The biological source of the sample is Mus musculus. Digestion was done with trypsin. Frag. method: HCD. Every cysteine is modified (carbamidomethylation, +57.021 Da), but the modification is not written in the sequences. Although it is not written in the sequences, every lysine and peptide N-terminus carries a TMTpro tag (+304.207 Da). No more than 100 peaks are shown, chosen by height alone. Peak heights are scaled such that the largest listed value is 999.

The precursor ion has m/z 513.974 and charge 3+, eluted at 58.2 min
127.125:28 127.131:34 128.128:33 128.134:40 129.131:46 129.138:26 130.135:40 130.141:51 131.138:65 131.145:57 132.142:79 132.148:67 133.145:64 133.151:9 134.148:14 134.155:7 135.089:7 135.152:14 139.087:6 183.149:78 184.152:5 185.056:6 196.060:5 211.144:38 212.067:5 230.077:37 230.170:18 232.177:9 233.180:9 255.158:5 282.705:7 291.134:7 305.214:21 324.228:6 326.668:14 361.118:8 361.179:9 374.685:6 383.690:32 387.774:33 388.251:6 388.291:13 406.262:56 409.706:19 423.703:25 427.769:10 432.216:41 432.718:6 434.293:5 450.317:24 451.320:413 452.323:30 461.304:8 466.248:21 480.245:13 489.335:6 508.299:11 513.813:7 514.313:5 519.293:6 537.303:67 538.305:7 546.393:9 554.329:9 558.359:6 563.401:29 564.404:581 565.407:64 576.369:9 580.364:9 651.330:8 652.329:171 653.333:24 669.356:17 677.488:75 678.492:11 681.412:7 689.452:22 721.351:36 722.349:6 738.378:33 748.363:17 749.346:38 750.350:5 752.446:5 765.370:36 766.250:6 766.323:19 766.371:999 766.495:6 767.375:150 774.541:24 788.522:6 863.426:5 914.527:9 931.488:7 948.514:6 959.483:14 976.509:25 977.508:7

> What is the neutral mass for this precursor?
1538.900 Da, from (m/z − 1.00728) × 3.

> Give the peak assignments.
451.320 → y1 +K
564.404 → y2 +L
282.705 → y2^2+
677.488 → y3 +L
774.541 → y4 +P
387.774 → y4^2+
406.262 → b1 +T
537.303 → b2 +M
652.329 → b3 +D
766.371 → b4 +N
863.426 → b5 +P
976.509 → b6 +L
434.293 → y1-NH3
546.393 → y2-H2O
519.293 → b2-H2O
748.363 → b4-H2O
749.346 → b4-NH3
959.483 → b6-NH3
738.378 → a4
948.514 → a6
508.299 → prec-NH3^3+
183.149 → PL-CO internal
211.144 → PL internal
230.077 → DN internal
324.228 → PLL internal
361.118 → MDN internal
305.214 → intact tag
127.125 → tag reporter
127.131 → tag reporter
128.128 → tag reporter
128.134 → tag reporter
129.131 → tag reporter
129.138 → tag reporter
130.135 → tag reporter
130.141 → tag reporter
131.138 → tag reporter
131.145 → tag reporter
132.142 → tag reporter
132.148 → tag reporter
133.145 → tag reporter
133.151 → tag reporter
134.148 → tag reporter
134.155 → tag reporter
135.152 → tag reporter
184.152 → PL-CO internal iso1
452.323 → y1 iso1
538.305 → b2 iso1
565.407 → y2 iso1
653.333 → b3 iso1
678.492 → y3 iso1
750.350 → b4-NH3 iso1
767.375 → b4 iso1
977.508 → b6 iso1

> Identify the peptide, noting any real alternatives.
{"TMDNPLLK": "99%"}